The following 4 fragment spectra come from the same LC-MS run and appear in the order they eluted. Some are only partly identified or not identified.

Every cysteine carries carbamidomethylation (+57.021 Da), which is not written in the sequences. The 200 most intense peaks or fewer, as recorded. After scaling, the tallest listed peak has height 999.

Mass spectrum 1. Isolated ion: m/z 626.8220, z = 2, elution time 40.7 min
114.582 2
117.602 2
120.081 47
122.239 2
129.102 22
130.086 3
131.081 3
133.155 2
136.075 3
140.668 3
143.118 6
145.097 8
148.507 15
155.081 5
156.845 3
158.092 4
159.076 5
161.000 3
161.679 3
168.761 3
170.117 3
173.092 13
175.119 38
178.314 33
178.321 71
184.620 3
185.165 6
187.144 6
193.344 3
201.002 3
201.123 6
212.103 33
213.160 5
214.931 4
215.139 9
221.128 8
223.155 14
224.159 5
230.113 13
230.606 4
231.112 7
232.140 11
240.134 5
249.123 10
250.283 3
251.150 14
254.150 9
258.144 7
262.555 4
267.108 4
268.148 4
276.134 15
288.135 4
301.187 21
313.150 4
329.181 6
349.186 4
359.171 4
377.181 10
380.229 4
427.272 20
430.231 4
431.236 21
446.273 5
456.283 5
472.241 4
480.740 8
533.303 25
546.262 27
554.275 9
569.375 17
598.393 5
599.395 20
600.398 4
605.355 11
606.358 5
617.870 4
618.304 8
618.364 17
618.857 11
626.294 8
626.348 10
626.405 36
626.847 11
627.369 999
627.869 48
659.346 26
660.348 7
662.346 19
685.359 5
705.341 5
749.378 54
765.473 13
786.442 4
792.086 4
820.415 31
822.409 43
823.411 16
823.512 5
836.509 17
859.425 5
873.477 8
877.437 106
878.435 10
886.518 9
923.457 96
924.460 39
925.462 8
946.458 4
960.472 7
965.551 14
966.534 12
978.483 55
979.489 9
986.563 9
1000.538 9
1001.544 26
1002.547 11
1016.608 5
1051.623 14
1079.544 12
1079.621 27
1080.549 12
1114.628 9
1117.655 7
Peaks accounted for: 175.119 = y1, 232.140 = y2, 431.236 = y4, 546.262 = y5, 659.346 = y6, 822.409 = y7, 923.457 = y8, 1079.544 = y10, 173.092 = b2, 230.113 = b3, 329.181 = b4, 430.231 = b5, 158.092 = y1-NH3, 155.081 = b2-H2O, 212.103 = b3-H2O, 145.097 = a2, 301.187 = a4, 240.134 = int. TGV-H2O, 258.144 = int. TGV, 136.075 = immonium Y, 660.348 = y6 iso1, 823.411 = y7 iso1, 924.460 = y8 iso1, 925.462 = y8 iso2, 1080.549 = y10 iso1
Possible identities:
1. ATGVTYIDAQGR selected as M+1 - 0.99
PTMs: none; Calculated mass: 1250.6255 Da; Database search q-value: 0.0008; Residues whose order the peaks leave open: A1-T2, A9-Q10

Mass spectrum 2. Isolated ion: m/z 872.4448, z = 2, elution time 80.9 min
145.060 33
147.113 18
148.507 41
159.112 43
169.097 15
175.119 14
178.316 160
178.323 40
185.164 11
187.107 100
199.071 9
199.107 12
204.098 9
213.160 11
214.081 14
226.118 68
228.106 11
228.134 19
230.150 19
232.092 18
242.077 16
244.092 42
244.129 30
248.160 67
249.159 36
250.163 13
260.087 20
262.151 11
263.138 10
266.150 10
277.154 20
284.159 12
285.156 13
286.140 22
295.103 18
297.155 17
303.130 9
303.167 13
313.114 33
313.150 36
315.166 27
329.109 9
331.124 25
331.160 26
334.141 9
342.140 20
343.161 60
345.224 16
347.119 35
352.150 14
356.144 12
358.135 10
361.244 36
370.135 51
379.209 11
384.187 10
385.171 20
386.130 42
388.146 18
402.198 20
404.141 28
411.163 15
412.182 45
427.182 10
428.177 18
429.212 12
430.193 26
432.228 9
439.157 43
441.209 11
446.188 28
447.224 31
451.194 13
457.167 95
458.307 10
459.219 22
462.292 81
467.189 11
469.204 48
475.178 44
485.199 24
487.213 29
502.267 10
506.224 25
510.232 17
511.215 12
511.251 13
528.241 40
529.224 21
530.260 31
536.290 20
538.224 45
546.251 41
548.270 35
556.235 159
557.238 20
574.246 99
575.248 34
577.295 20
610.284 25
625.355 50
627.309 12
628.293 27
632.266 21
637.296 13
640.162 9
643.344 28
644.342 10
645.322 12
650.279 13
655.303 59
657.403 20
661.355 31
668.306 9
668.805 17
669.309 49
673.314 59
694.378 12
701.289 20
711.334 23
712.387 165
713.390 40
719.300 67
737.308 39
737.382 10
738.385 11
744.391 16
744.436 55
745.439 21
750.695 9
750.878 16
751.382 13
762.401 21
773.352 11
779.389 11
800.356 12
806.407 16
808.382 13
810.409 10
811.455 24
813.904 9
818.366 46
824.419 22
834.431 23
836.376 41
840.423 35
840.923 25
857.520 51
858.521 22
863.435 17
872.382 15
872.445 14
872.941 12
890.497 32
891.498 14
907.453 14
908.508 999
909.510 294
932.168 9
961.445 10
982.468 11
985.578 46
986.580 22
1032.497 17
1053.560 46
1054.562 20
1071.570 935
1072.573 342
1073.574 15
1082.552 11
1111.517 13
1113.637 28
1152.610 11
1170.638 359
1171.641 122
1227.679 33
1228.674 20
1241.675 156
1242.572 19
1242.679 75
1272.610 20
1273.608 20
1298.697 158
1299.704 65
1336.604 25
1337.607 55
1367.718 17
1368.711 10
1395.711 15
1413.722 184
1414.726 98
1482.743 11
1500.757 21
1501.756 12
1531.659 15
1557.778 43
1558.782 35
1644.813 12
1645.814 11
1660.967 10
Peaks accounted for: 147.113 = y1, 248.160 = y2, 361.244 = y3, 462.292 = y4, 625.355 = y5, 712.387 = y6, 811.455 = y7, 908.508 = y8, 1071.570 = y9, 536.290 = y9++, 1170.638 = y10, 1241.675 = y11, 1298.697 = y12, 1413.722 = y13, 1500.757 = y14, 750.878 = y14++, 1557.778 = y15, 779.389 = y15++, 1644.813 = y16, 187.107 = b2, 244.129 = b3, 331.160 = b4, 446.188 = b5, 574.246 = b7, 673.314 = b8, 836.376 = b9, 1032.497 = b11, 230.150 = y2-H2O, 694.378 = y6-H2O, 890.497 = y8-H2O, 1053.560 = y9-H2O, 1395.711 = y13-H2O, 1482.743 = y14-H2O, 813.904 = y16-H2O++, 169.097 = b2-H2O, 226.118 = b3-H2O, 313.150 = b4-H2O, 428.177 = b5-H2O, 485.199 = b6-H2O, 556.235 = b7-H2O, 655.303 = b8-H2O, 818.366 = b9-H2O, 159.112 = a2, 303.167 = a4, 546.251 = a7, 645.322 = a8, 808.382 = a9, 863.435 = precursor-H2O++, 872.445 = precursor++, 145.060 = int. SG, 214.081 = int. SGS-H2O, 228.134 = int. GAV, 232.092 = int. SGS, 242.077 = int. GSN(+0.98)-H2O, 244.092 = int. N(+0.98)GA, 260.087 = int. GSN(+0.98), 263.138 = int. VY, 266.150 = int. PVS-H2O, 284.159 = int. PVS, 331.124 = int. SN(+0.98)GA, 334.141 = int. SYT-H2O, 343.161 = int. N(+0.98)GAV, 347.119 = int. SGSN(+0.98), 352.150 = int. SYT, 447.224 = int. YPVS, 548.270 = int. PVSYT, 661.355 = int. PVSYTL, 557.238 = b7-H2O iso1, 575.248 = b7 iso1, 713.390 = y6 iso1, 751.382 = y14++ iso1, 872.941 = precursor++ iso1, 891.498 = y8-H2O iso1, 909.510 = y8 iso1, 1054.562 = y9-H2O iso1, 1072.573 = y9 iso1, 1073.574 = y9 iso2, 1171.641 = y10 iso1, 1242.679 = y11 iso1, 1299.704 = y12 iso1, 1414.726 = y13 iso1, 1501.756 = y14 iso1, 1558.782 = y15 iso1, 1645.814 = y16 iso1
Possible identities:
1. VSGSN(+0.98)GAVYPVSYTLTK - 0.99
PTMs: deamidation on N5; Calculated mass: 1742.8727 Da; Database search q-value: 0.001; Residues whose order the peaks leave open: none

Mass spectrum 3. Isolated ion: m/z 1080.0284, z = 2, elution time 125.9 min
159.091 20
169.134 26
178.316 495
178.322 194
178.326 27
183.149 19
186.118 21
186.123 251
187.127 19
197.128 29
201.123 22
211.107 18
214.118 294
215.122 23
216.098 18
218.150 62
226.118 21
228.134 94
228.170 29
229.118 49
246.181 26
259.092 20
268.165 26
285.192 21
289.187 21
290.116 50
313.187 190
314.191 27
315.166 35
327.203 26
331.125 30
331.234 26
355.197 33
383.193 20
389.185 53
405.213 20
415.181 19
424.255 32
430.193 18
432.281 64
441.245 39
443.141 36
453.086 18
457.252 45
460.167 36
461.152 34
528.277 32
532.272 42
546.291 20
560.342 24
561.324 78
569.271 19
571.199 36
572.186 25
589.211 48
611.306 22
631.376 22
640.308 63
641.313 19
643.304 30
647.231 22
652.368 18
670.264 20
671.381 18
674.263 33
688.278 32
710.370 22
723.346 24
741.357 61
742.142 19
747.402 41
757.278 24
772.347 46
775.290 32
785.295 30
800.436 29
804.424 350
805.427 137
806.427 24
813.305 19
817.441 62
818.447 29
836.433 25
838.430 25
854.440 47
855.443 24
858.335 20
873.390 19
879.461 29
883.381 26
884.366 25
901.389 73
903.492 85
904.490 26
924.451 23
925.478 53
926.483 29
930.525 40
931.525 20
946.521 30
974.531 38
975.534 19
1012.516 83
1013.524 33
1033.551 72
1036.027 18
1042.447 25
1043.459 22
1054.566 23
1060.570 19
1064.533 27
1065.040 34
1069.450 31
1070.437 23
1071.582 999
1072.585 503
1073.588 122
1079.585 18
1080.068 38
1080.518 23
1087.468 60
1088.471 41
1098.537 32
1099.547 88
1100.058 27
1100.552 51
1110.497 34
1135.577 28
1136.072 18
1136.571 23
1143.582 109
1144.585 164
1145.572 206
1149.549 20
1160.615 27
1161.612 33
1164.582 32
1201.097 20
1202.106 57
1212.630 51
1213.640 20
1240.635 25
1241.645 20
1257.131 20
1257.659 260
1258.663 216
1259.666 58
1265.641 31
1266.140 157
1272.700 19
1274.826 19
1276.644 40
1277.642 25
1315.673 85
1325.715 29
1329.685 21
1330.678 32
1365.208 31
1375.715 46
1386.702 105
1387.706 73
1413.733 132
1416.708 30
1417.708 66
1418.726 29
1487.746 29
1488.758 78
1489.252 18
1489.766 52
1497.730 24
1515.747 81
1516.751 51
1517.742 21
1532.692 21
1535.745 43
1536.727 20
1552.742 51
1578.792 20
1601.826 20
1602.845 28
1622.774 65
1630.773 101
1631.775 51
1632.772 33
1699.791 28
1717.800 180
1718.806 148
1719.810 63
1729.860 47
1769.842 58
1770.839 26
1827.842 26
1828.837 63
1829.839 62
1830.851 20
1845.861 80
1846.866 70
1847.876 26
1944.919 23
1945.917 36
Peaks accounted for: 218.150 = y2, 331.234 = y3, 432.281 = y4, 561.324 = y5, 747.402 = y6, 804.424 = y7, 903.492 = y8, 974.531 = y9, 1071.582 = y10, 1257.659 = y11, 1386.702 = y12, 1515.747 = y13, 1630.773 = y14, 1717.800 = y15, 1845.861 = y16, 1944.919 = y17, 214.118 = b2, 313.187 = b3, 441.245 = b4, 528.277 = b5, 643.304 = b6, 772.347 = b7, 901.389 = b8, 1087.468 = b9, 201.123 = y2-NH3, 1240.635 = y11-NH3, 1497.730 = y13-H2O, 1699.791 = y15-H2O, 1828.837 = y16-NH3, 883.381 = b8-H2O, 884.366 = b8-NH3, 1069.450 = b9-H2O, 1070.437 = b9-NH3, 186.123 = a2, 285.192 = a3, 873.390 = a8, 216.098 = int. QS, 228.134 = int. VQ, 259.092 = int. EE, 268.165 = int. PAV, 315.166 = int. VQS, 327.203 = int. VVQ, 331.125 = int. QSD, 430.193 = int. VQSD, 460.167 = int. QSDE, 461.152 = int. SDEE, 640.308 = int. PAVGWE, 159.091 = immonium W, 187.127 = a2 iso1, 215.122 = b2 iso1, 314.191 = b3 iso1, 641.313 = int. PAVGWE iso1, 805.427 = y7 iso1, 806.427 = y7 iso2, 904.490 = y8 iso1, 975.534 = y9 iso1, 1072.585 = y10 iso1, 1073.588 = y10 iso2, 1088.471 = b9 iso1, 1241.645 = y11-NH3 iso1, 1258.663 = y11 iso1, 1259.666 = y11 iso2, 1387.706 = y12 iso1, 1516.751 = y13 iso1, 1517.742 = y13 iso2, 1631.775 = y14 iso1, 1632.772 = y14 iso2, 1718.806 = y15 iso1, 1719.810 = y15 iso2, 1829.839 = y16-NH3 iso1, 1830.851 = y16-NH3 iso2, 1846.866 = y16 iso1, 1847.876 = y16 iso2, 1945.917 = y17 iso1
Possible identities:
1. NVVQSDEEWPAVGWETIAK selected as M+1 - 0.50
2. NVVQSDEEWPAVGWETLAK selected as M+1 - 0.50
The I/L forms fit the peaks equally well.

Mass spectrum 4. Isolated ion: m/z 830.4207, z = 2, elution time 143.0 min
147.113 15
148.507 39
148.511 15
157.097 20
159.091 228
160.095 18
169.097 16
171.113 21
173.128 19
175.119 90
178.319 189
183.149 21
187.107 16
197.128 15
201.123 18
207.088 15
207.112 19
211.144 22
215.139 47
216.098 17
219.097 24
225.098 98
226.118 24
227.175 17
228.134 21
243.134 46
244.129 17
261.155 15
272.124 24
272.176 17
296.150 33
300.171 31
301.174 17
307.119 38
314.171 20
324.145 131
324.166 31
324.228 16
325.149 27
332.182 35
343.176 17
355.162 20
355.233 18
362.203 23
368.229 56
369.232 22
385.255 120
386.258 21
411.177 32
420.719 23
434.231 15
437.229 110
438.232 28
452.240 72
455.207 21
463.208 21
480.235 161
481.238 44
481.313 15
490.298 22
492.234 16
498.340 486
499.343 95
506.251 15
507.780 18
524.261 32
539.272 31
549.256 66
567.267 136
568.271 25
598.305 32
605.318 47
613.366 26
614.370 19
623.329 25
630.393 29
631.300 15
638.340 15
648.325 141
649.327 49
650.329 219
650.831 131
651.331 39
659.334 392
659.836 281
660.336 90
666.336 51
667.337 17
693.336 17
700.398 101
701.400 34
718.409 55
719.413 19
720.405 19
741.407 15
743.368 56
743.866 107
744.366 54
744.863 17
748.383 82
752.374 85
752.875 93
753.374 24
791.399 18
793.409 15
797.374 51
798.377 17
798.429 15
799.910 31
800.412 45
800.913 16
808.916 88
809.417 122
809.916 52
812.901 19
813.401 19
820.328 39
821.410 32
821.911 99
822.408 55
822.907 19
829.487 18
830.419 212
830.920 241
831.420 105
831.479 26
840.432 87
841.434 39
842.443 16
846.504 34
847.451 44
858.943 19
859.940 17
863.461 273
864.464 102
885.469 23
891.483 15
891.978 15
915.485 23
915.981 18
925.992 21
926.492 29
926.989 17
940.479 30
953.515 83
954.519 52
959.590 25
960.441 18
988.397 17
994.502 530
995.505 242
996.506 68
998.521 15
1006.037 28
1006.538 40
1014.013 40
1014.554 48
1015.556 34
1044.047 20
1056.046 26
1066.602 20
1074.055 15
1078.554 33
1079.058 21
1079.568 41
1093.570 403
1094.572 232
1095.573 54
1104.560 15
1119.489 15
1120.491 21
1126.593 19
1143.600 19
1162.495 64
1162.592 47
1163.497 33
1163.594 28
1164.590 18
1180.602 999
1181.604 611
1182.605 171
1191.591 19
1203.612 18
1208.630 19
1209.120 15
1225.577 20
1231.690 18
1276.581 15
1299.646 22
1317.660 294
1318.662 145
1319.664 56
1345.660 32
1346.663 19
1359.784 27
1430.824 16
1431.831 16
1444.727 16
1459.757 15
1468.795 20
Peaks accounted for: 175.119 = y1, 385.255 = y3, 498.340 = y4, 613.366 = y5, 700.398 = y6, 863.461 = y7, 994.502 = y8, 1093.570 = y9, 1180.602 = y10, 1317.660 = y11, 659.334 = y11++, 752.374 = y12++, 157.097 = b1, 343.176 = b2, 480.235 = b3, 567.267 = b4, 666.336 = b5, 797.374 = b6, 960.441 = b7, 1162.495 = b9, 743.368 = b12++, 368.229 = y3-NH3, 481.313 = y4-NH3, 1162.592 = y10-H2O, 1299.646 = y11-H2O, 650.329 = y11-H2O++, 743.866 = y12-NH3++, 549.256 = b4-H2O, 648.325 = b5-H2O, 452.240 = a3, 539.272 = a4, 638.340 = a5, 821.410 = precursor-H2O++, 821.911 = precursor-NH3++, 830.419 = precursor++, 169.097 = int. SV-H2O, 183.149 = int. LP-CO, 187.107 = int. SV, 207.088 = int. HS-H2O, 211.144 = int. LP, 225.098 = int. HS, 296.150 = int. WH-CO, 324.145 = int. WH, 324.166 = int. HSV, 324.228 = int. LPI, 411.177 = int. WHS, 455.207 = int. HSVM, 159.091 = immonium W, 160.095 = immonium W iso1, 325.149 = int. WH iso1, 369.232 = y3-NH3 iso1, 386.258 = y3 iso1, 481.238 = b3 iso1, 499.343 = y4 iso1, 568.271 = b4 iso1, 614.370 = y5 iso1, 649.327 = b5-H2O iso1, 650.831 = y11-H2O++ iso1, 651.331 = y11-H2O++ iso2, 659.836 = y11++ iso1, 660.336 = y11++ iso2, 667.337 = b5 iso1, 701.400 = y6 iso1, 744.366 = y12-NH3++ iso1, 744.863 = y12-NH3++ iso2, 752.875 = y12++ iso1, 753.374 = y12++ iso2, 798.377 = b6 iso1, 822.408 = precursor-NH3++ iso1, 822.907 = precursor-NH3++ iso2, 830.920 = precursor++ iso1, 831.420 = precursor++ iso2, 864.464 = y7 iso1, 995.505 = y8 iso1, 996.506 = y8 iso2, 1094.572 = y9 iso1, 1095.573 = y9 iso2, 1163.497 = b9 iso1, 1163.594 = y10-H2O iso1, 1164.590 = y10-H2O iso2, 1181.604 = y10 iso1, 1182.605 = y10 iso2, 1318.662 = y11 iso1, 1319.664 = y11 iso2
Possible identities:
1. (+43.01)-LWHSVMYSDLPIR - 0.45
2. (+43.01)-LWHSVMYSDLPLR - 0.45
The I/L forms fit the peaks equally well.

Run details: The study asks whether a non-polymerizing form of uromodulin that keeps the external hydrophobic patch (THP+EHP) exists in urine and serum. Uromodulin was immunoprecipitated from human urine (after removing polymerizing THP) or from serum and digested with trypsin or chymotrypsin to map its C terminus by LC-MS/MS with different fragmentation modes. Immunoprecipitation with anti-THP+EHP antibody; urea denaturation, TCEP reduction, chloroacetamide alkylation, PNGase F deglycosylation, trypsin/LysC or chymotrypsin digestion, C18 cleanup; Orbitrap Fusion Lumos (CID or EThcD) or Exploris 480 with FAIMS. Sample details: organism: Homo sapiens; method: Orbitrap Fusion Lumos, trypsin digest, EThcD. Proteins were proteolysed with trypsin. Fragment ions were generated by HCD.